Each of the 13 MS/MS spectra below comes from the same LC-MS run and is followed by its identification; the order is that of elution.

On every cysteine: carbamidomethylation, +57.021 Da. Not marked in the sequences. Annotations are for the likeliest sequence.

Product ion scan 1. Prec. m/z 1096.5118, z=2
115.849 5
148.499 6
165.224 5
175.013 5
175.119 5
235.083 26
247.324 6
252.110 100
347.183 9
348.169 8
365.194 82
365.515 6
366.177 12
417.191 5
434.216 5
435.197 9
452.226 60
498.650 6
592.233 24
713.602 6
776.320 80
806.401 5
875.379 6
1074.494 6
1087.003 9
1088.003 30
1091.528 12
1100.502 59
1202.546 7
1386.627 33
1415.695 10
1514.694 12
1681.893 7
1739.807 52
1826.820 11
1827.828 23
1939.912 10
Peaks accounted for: 175.119 -> y1+; 235.083 -> b2-NH3+; 252.110 -> b2+; 347.183 -> b3-H2O+; 348.169 -> b3-NH3+; 365.194 -> b3+; 434.216 -> b4-H2O+; 435.197 -> b4-NH3+; 452.226 -> b4+; 592.233 -> y4+; 776.320 -> y6+; 875.379 -> y7+; 1074.494 -> b11-NH3+; 1087.003 -> prec-H2O++; 1091.528 -> b11+; 1100.502 -> y9+; 1386.627 -> y13+; 1415.695 -> b14+; 1514.694 -> y14+; 1739.807 -> y16+; 1826.820 -> y17+; 1827.828 -> y17+ iso1; 1939.912 -> y18+
Potential peptides: {"NHLSPQQGGATPQVPSPCCR with an M+1 precursor": "90%"}
Modifications: only the fixed ones; Neutral mass: 2191.009 Da (M+1 peak); Order taken from the database: N1-H2, P5-Q6, G8-T11, P12-Q13, P15-S16, P17-C19

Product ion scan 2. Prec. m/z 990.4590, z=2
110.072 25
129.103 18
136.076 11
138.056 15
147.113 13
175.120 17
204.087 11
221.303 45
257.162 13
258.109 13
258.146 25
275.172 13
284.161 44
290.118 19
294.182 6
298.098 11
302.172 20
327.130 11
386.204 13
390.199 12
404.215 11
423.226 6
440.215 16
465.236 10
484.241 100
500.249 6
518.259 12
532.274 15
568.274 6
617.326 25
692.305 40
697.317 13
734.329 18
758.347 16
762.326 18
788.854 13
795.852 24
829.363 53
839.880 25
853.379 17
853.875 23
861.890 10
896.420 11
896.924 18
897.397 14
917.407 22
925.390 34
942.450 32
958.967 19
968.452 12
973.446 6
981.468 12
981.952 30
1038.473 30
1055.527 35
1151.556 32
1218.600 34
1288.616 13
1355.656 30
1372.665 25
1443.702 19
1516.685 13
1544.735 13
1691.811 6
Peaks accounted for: 110.072 -> immonium H; 129.103 -> y1-H2O+; 136.076 -> immonium Y; 147.113 -> y1+; 257.162 -> y2-H2O+; 258.109 -> QE internal; 258.146 -> y2-NH3+; 275.172 -> y2+; 284.161 -> b3-H2O+; 298.098 -> CH internal; 302.172 -> b3+; 386.204 -> y3-H2O+; 404.215 -> y3+; 465.236 -> b4+; 532.274 -> y4+; 692.305 -> y5+; 734.329 -> a6+; 758.347 -> y11++; 762.326 -> b6+; 788.854 -> b12++; 829.363 -> y6+; 839.880 -> y12++; 853.379 -> b13++; 853.875 -> b13++ iso1; 896.420 -> y13++; 896.924 -> y13++ iso1; 897.397 -> a7+; 917.407 -> b14++; 925.390 -> b7+; 942.450 -> y7+; 981.952 -> prec-NH3++; 1038.473 -> b8+; 1055.527 -> y8+; 1151.556 -> b9+; 1218.600 -> y9+; 1288.616 -> b10+; 1355.656 -> y10+
Potential peptides: {"STLYCHYLLHCQEQK": "99%"}
Modifications: only the fixed ones; Neutral mass: 1978.903 Da; Order taken from the database: S1-T2

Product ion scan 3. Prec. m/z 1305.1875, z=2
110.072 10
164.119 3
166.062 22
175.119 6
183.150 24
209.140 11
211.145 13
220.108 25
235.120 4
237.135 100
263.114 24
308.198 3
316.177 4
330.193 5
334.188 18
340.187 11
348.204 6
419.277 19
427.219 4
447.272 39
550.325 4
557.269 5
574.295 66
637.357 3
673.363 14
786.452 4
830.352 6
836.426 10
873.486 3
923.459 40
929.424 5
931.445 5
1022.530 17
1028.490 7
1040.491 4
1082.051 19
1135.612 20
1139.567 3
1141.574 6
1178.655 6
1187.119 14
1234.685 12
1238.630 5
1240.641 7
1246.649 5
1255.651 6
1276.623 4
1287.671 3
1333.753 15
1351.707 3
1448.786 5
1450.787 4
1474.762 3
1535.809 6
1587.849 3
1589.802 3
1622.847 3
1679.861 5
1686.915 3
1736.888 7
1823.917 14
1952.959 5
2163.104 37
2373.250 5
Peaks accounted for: 110.072 -> immonium H; 175.119 -> y1+; 183.150 -> PI-CO internal; 209.140 -> a2+; 211.145 -> PI internal; 235.120 -> HP internal; 237.135 -> b2+; 308.198 -> PIP internal; 316.177 -> b3-H2O+; 334.188 -> b3+; 340.187 -> PLE internal; 348.204 -> HPI internal; 419.277 -> a4+; 427.219 -> PLES internal; 447.272 -> b4+; 550.325 -> PIPLE internal; 557.269 -> y5-NH3+; 574.295 -> y5+; 637.357 -> PIPLES internal; 673.363 -> y6+; 786.452 -> b7+; 836.426 -> y7+; 873.486 -> b8+; 923.459 -> y8+; 1022.530 -> y9+; 1082.051 -> y21++; 1135.612 -> y10+; 1187.119 -> y23++; 1234.685 -> y11+; 1246.649 -> y24-H2O++; 1255.651 -> y24++; 1276.623 -> b13+; 1333.753 -> y12+; 1448.786 -> y13+; 1474.762 -> b15+; 1535.809 -> y14+; 1587.849 -> b16+; 1622.847 -> y15+; 1679.861 -> y16+; 1686.915 -> b17+; 1736.888 -> y17+; 1823.917 -> y18+; 1952.959 -> y19+; 2163.104 -> y21+; 2373.250 -> y23+
Potential peptides: {"VHPIPLESGGSSDVVLVSYVPSSQR": "99%"}
Modifications: none; Neutral mass: 2608.360 Da; Order taken from the database: P5-L6, P21-Q24

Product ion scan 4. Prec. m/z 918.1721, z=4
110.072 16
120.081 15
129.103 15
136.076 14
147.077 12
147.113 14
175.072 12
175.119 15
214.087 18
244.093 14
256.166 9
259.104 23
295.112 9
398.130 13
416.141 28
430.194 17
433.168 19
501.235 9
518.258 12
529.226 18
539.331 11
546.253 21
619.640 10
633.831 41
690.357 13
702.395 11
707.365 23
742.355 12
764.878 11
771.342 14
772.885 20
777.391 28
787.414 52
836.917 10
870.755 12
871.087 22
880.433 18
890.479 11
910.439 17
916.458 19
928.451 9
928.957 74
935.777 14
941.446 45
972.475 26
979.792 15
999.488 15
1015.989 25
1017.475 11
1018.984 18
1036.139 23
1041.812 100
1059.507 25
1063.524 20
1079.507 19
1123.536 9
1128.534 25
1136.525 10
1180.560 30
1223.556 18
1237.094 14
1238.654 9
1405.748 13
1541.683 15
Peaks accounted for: 110.072 -> immonium H; 120.081 -> immonium F; 147.077 -> a2+; 175.072 -> b2+; 175.119 -> y1+; 244.093 -> b3-H2O+; 259.104 -> SGN internal; 416.141 -> b5-NH3+; 433.168 -> b5+; 518.258 -> a6+; 529.226 -> b6-NH3+; 546.253 -> b6+; 619.640 -> y16+++; 633.831 -> y11++; 707.365 -> y12++; 772.885 -> y13++; 836.917 -> y14++; 870.755 -> y23+++; 871.087 -> y23+++ iso1; 880.433 -> y15++; 928.957 -> y16++; 941.446 -> y25+++; 972.475 -> y17++; 979.792 -> y26+++; 1015.989 -> y18++; 1041.812 -> y28+++; 1059.507 -> y19++; 1079.507 -> y29+++; 1123.536 -> y20++; 1136.525 -> y31+++; 1180.560 -> y21++; 1223.556 -> prec+++; 1237.094 -> y22++
Potential peptides: {"SSSGNIGEDPDHLNQSSSPSQMFPWMRPQAAPGR with an M+1 precursor": "90%"}
Modifications: none; Neutral mass: 3668.659 Da (M+1 peak); Order taken from the database: G4-N5, G7-E8, P10-D11, P24-G33

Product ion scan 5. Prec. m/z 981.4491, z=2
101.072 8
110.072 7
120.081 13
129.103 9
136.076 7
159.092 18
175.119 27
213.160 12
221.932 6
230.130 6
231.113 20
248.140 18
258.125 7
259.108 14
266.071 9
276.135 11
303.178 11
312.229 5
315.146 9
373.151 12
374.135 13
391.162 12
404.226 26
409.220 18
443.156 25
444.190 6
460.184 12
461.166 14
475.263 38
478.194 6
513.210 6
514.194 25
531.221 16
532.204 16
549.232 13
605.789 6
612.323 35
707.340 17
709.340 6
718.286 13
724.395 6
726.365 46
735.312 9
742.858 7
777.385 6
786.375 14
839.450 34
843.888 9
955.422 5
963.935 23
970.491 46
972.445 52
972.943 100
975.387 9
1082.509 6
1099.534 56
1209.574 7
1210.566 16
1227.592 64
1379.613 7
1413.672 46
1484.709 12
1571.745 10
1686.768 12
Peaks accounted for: 101.072 -> a1+; 110.072 -> immonium H; 120.081 -> immonium F; 159.092 -> immonium W; 175.119 -> y1+; 248.140 -> a2+; 258.125 -> b2-H2O+; 259.108 -> b2-NH3+; 276.135 -> b2+; 303.178 -> y2+; 315.146 -> WQ internal; 373.151 -> b3-H2O+; 374.135 -> b3-NH3+; 391.162 -> b3+; 404.226 -> y3+; 444.190 -> WQE internal; 460.184 -> b4-H2O+; 461.166 -> b4-NH3+; 475.263 -> y4+; 478.194 -> b4+; 531.221 -> b5-H2O+; 532.204 -> b5-NH3+; 549.232 -> b5+; 605.789 -> y10-NH3++; 612.323 -> y5+; 707.340 -> y11++; 709.340 -> y6-NH3+; 718.286 -> b6-NH3+; 726.365 -> y6+; 735.312 -> b6+; 742.858 -> y12++; 786.375 -> y13++; 839.450 -> y7+; 843.888 -> y14++; 970.491 -> y8+; 972.445 -> prec-H2O++; 972.943 -> prec-NH3++; 975.387 -> b8-NH3+; 1082.509 -> y9-NH3+; 1099.534 -> y9+; 1209.574 -> y10-H2O+; 1210.566 -> y10-NH3+; 1227.592 -> y10+; 1413.672 -> y11+; 1484.709 -> y12+; 1571.745 -> y13+; 1686.768 -> y14+
Potential peptides: {"QFDSAWQEMLNHATQR": "99%"}
Modifications: none; Neutral mass: 1960.884 Da; Order taken from the database: Q1-F2

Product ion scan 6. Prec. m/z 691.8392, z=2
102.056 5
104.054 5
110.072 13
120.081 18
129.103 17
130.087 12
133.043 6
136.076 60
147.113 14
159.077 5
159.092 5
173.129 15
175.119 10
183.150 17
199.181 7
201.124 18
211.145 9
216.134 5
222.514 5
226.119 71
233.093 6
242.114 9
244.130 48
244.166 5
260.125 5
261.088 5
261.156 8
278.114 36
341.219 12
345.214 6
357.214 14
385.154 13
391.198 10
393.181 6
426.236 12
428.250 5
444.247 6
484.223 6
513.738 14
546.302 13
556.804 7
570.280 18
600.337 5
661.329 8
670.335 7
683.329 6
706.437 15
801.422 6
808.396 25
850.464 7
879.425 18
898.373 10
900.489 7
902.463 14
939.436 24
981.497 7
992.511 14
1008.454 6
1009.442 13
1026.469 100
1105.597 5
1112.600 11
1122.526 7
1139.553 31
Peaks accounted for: 102.056 -> immonium E; 104.054 -> immonium M; 120.081 -> immonium F; 129.103 -> y1-H2O+; 130.087 -> y1-NH3+; 147.113 -> y1+; 173.129 -> IS-CO internal; 201.124 -> IS internal; 216.134 -> a2+; 226.119 -> b2-H2O+; 244.130 -> b2+; 261.156 -> y2+; 357.214 -> b3+; 426.236 -> b4-H2O+; 444.247 -> b4+; 513.738 -> y8++; 546.302 -> y4+; 570.280 -> y9++; 661.329 -> y5+; 683.329 -> prec-NH3++; 808.396 -> y6+; 939.436 -> y7+; 1008.454 -> y8-H2O+; 1009.442 -> y8-NH3+; 1026.469 -> y8+; 1122.526 -> b9+; 1139.553 -> y9+
Potential peptides: {"[Carbamyl]-SIISMFDRENK": "99%"}
Modifications: carbamylation on the N-terminus; Neutral mass: 1381.664 Da; Order taken from the database: S1-I2, R8-E9

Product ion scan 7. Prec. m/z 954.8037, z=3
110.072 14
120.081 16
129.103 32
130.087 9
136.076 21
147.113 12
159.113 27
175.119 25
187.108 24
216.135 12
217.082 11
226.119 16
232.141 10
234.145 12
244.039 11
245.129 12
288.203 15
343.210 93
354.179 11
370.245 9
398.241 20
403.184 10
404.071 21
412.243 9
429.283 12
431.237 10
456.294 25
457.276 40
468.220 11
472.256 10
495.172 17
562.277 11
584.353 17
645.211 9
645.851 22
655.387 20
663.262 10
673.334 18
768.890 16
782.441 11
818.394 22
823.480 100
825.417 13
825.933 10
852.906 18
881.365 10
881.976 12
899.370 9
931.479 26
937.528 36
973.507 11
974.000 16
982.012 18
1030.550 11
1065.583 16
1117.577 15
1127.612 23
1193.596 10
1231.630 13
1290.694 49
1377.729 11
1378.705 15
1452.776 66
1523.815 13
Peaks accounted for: 120.081 -> immonium F; 136.076 -> immonium Y; 159.113 -> a2+; 175.119 -> y1+; 187.108 -> b2+; 217.082 -> TD internal; 226.119 -> PQ internal; 245.129 -> PF internal; 343.210 -> y3+; 354.179 -> PQQ internal; 403.184 -> b4+; 412.243 -> y8++; 456.294 -> y4+; 468.220 -> PQQN internal; 472.256 -> PFLN internal; 495.172 -> TDYD internal; 584.353 -> y5+; 645.851 -> y12++; 655.387 -> y6+; 663.262 -> b6-H2O+; 673.334 -> PFLNNS internal; 823.480 -> y8+; 881.365 -> b8-H2O+; 937.528 -> y9+; 973.507 -> y18-NH3++; 974.000 -> y18-NH3++ iso1; 982.012 -> y18++; 1065.583 -> y10+; 1290.694 -> y12+; 1377.729 -> y13+
Potential peptides: {"SVTDYDFAPFLNNSPQQNPAAQIPAR with an M+1 precursor": "90%"}
Modifications: none; Neutral mass: 2861.389 Da (M+1 peak); Order taken from the database: S1-V2, T3-D4, Y5-A8, P9-N13, P15-Q16, P19-A20, P24-A25
Looks chimeric with: SKGLAPDLPEDLYHLIK/2 at m/z 955.03, with 147.113 -> y1+; 216.135 -> b2+; 457.276 -> b5+; 782.441 -> b8+; 1127.612 -> y9+; 1452.776 -> y12+; 1523.815 -> y13+

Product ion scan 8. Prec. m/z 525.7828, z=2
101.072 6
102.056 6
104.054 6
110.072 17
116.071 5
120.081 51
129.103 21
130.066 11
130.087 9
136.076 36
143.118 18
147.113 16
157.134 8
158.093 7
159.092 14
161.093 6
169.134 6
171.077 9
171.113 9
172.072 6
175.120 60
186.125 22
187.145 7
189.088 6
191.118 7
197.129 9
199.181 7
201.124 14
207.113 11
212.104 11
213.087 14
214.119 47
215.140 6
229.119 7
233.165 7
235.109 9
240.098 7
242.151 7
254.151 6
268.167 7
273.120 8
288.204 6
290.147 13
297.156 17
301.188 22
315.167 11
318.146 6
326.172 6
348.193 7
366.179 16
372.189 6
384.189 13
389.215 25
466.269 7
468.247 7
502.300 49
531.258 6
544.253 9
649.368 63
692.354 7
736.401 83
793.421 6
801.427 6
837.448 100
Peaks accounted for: 120.081 -> immonium F; 158.093 -> y1-NH3+; 161.093 -> TS-CO internal; 171.077 -> TS-H2O internal; 175.120 -> y1+; 186.125 -> a2+; 187.145 -> IT-CO internal; 189.088 -> TS internal; 197.129 -> IT-H2O internal; 207.113 -> SF-CO internal; 214.119 -> b2+; 215.140 -> IT internal; 235.109 -> SF internal; 273.120 -> y2-NH3+; 290.147 -> y2+; 297.156 -> b3-H2O+; 315.167 -> b3+; 348.193 -> SFL internal; 372.189 -> y3-NH3+; 384.189 -> b4-H2O+; 389.215 -> y3+; 502.300 -> y4+; 531.258 -> b5-H2O+; 649.368 -> y5+; 736.401 -> y6+; 837.448 -> y7+
Potential peptides: {"[Carbamyl]-GITSFLVDR": "99%"}
Modifications: carbamylation on the N-terminus; Neutral mass: 1049.551 Da; Order taken from the database: G1-I2

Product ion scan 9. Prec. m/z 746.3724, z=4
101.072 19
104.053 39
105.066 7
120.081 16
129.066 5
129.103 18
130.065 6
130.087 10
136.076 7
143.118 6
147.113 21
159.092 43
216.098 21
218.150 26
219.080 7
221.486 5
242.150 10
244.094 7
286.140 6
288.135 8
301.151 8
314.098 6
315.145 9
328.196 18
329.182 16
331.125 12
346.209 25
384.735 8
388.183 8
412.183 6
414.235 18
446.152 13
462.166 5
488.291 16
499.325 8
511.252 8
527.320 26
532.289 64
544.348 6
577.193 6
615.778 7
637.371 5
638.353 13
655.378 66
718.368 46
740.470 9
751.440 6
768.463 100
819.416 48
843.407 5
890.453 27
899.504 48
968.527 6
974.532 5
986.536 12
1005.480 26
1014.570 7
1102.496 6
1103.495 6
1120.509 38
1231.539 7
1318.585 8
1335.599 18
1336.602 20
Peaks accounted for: 101.072 -> immonium Q; 104.053 -> immonium M; 120.081 -> immonium F; 129.066 -> AG internal; 129.103 -> y1-H2O+; 130.087 -> y1-NH3+; 147.113 -> y1+; 159.092 -> immonium W; 216.098 -> SQ internal; 218.150 -> y2+; 242.150 -> LQ internal; 244.094 -> QD internal; 286.140 -> GDI internal; 288.135 -> TW internal; 301.151 -> KGD internal; 315.145 -> WQ internal; 328.196 -> y3-H2O+; 329.182 -> y3-NH3+; 331.125 -> SQD internal; 346.209 -> y3+; 414.235 -> KGDI internal; 446.152 -> SQDD internal; 532.289 -> y4+; 615.778 -> y10-H2O++; 718.368 -> y5+; 819.416 -> y6+; 890.453 -> y7+; 1005.480 -> y8+; 1102.496 -> y9-H2O+; 1103.495 -> y9-H2O+ iso1; 1120.509 -> y9+; 1231.539 -> y10-NH3+; 1335.599 -> y11+; 1336.602 -> y11+ iso1
Potential peptides: {"EAGLSFKKGDILQIM[Oxidation]SQDDATWWQAK": "90%"}
Modifications: oxidation on M15; Neutral mass: 2981.460 Da; Order taken from the database: E1-M15, S16-Q17

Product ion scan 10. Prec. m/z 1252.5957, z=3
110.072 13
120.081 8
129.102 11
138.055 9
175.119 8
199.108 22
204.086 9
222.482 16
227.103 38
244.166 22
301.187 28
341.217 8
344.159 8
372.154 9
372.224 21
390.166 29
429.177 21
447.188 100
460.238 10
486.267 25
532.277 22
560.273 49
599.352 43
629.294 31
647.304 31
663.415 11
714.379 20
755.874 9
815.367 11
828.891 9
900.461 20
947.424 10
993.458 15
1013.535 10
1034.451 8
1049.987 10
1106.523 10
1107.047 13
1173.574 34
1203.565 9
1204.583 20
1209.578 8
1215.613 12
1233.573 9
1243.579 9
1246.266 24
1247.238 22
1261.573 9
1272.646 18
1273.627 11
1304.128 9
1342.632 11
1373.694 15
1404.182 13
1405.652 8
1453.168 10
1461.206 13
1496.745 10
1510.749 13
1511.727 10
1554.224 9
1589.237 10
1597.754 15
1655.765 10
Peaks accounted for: 110.072 -> immonium H; 129.102 -> y1-H2O+; 244.166 -> y2+; 301.187 -> y3+; 372.224 -> y4+; 486.267 -> y5+; 599.352 -> y6+; 714.379 -> y7+; 755.874 -> y13++; 900.461 -> y8+; 993.458 -> y18++; 1013.535 -> y9+; 1049.987 -> y19++; 1106.523 -> y20++; 1173.574 -> y10+; 1203.565 -> y22++; 1233.573 -> b23-H2O++; 1272.646 -> y11+; 1373.694 -> y12+; 1404.182 -> y26++; 1461.206 -> y27++; 1510.749 -> y13+; 1554.224 -> y28++; 1589.237 -> y29-NH3++; 1597.754 -> y29++
Potential peptides: {"[Acetyl]-EGYGLSWNSNLSGHLLSASDDHTVCLWDINAGPK": "90%"}
Modifications: acetylation on the N-terminus; Neutral mass: 3754.765 Da; Order taken from the database: E1-L5, S9-S12, G13-H14, S17-D21, P33-K34

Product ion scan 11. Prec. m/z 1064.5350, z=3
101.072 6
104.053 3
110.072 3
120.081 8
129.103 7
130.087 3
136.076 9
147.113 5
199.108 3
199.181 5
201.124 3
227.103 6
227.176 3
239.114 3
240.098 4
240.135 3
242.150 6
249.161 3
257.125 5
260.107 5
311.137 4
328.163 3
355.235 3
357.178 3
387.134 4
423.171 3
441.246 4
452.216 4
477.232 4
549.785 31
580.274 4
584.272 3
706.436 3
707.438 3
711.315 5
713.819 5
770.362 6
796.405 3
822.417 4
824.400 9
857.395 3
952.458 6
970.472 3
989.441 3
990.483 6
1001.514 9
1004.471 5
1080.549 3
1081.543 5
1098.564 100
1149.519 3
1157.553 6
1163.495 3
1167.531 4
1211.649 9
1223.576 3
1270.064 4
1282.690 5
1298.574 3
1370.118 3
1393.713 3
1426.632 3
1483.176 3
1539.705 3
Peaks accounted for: 101.072 -> immonium Q; 104.053 -> immonium M; 120.081 -> immonium F; 129.103 -> y1-H2O+; 130.087 -> y1-NH3+; 136.076 -> immonium Y; 147.113 -> y1+; 199.108 -> PE-CO internal; 199.181 -> LL-CO internal; 201.124 -> a2+; 227.103 -> PE internal; 227.176 -> LL internal; 242.150 -> QL internal; 257.125 -> QQ internal; 260.107 -> MQ internal; 328.163 -> QQA internal; 355.235 -> QLL internal; 357.178 -> b3+; 423.171 -> YMQ internal; 441.246 -> LQQA internal; 452.216 -> PPEQ internal; 549.785 -> y9++; 580.274 -> PPEQQ internal; 584.272 -> b9++; 711.315 -> PPEQQM internal; 713.819 -> b11++; 770.362 -> b12++; 857.395 -> b7+; 990.483 -> b16++; 1001.514 -> y8+; 1004.471 -> b8+; 1080.549 -> y9-H2O+; 1081.543 -> y9-NH3+; 1098.564 -> y9+; 1149.519 -> b9-H2O+; 1167.531 -> b9+; 1211.649 -> y10+; 1282.690 -> y11+; 1298.574 -> b10+; 1393.713 -> y12-NH3+; 1426.632 -> b11+; 1539.705 -> b12+
Potential peptides: {"EVQKENEFYMQLLQQALPPEQQMLQK with an M+1 precursor": "90%"}
Modifications: none; Neutral mass: 3190.583 Da (M+1 peak); Order taken from the database: E1-Q3, K4-E7, L13-Q15, P19-Q25

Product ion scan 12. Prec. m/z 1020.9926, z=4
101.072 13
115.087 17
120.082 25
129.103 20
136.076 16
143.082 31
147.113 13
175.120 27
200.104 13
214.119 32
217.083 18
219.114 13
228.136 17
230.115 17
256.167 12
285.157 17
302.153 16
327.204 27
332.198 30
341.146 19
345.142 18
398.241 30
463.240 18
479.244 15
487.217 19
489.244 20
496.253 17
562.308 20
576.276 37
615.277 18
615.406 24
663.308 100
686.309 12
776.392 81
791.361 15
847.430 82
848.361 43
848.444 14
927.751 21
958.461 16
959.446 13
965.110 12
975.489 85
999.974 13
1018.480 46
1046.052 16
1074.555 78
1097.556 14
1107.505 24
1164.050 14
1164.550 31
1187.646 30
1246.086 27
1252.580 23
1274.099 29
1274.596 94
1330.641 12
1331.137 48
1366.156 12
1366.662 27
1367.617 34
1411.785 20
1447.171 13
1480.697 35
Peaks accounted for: 101.072 -> immonium Q; 115.087 -> a2+; 120.082 -> immonium F; 136.076 -> immonium Y; 143.082 -> b2+; 175.120 -> y1+; 200.104 -> QA internal; 217.083 -> SE internal; 228.136 -> VQ internal; 230.115 -> b3+; 341.146 -> b4-H2O+; 345.142 -> SEQ internal; 479.244 -> y9-H2O++; 487.217 -> b5+; 489.244 -> y4+; 576.276 -> y5+; 615.277 -> b6+; 663.308 -> y6+; 686.309 -> b7+; 776.392 -> y7+; 847.430 -> y8+; 958.461 -> y9-NH3+; 965.110 -> b28+++; 975.489 -> y9+; 1046.052 -> y19++; 1074.555 -> y10+; 1187.646 -> y11+; 1447.171 -> b28++
Potential peptides: {"AASEQQADTSGGDSPKDESKPPFSYAQLIVQAISSAQDR with an M+1 precursor": "90%"}
Modifications: none; Neutral mass: 4079.941 Da (M+1 peak); Order taken from the database: E4-Q5, D8-K20, P21-L28, A36-D38

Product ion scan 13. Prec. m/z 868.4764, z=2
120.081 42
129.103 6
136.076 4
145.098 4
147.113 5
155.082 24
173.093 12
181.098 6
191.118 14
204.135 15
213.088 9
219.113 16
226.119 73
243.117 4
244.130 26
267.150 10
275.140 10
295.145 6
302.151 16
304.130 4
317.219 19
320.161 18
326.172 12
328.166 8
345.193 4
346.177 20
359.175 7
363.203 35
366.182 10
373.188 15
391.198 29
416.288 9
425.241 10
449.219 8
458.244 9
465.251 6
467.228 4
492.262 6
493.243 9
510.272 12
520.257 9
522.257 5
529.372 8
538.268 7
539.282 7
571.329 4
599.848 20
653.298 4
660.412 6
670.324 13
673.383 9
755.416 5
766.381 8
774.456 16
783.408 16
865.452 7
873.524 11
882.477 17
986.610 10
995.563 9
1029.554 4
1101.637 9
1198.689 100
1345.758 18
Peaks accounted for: 120.081 -> immonium F; 129.103 -> y1-H2O+; 145.098 -> a2+; 147.113 -> y1+; 155.082 -> b2-H2O+; 173.093 -> b2+; 191.118 -> AF-CO internal; 204.135 -> y2+; 213.088 -> PD internal; 219.113 -> AF internal; 226.119 -> b3-H2O+; 244.130 -> b3+; 267.150 -> FF-CO internal; 295.145 -> FF internal; 302.151 -> TAF-H2O internal; 317.219 -> y3+; 320.161 -> TAF internal; 326.172 -> PDL internal; 359.175 -> NML internal; 363.203 -> a4+; 366.182 -> AFF internal; 373.188 -> b4-H2O+; 391.198 -> b4+; 416.288 -> y4+; 425.241 -> PDLV internal; 458.244 -> LVNM internal; 467.228 -> TAFF internal; 510.272 -> a5+; 520.257 -> b5-H2O+; 529.372 -> y5+; 538.268 -> b5+; 539.282 -> PDLVN internal; 599.848 -> y11++; 660.412 -> y6+; 670.324 -> PDLVNM internal; 673.383 -> y12++; 774.456 -> y7+; 873.524 -> y8+; 986.610 -> y9+; 1101.637 -> y10+; 1198.689 -> y11+; 1345.758 -> y12+
Potential peptides: {"ATAFFPDLVNMLVLGK": "99%"}
Modifications: none; Neutral mass: 1734.938 Da; Order taken from the database: A1-T2

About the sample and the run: Taxonomy: Homo sapiens. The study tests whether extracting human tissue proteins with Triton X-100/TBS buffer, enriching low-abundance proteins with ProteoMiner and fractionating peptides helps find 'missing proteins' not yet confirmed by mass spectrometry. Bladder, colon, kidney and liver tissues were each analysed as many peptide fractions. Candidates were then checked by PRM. Sample details: material: bladder tissue; method: LC-MS/MS, Q Exactive HF. Digestion enzyme: trypsin. Peptide fragmentation: HCD.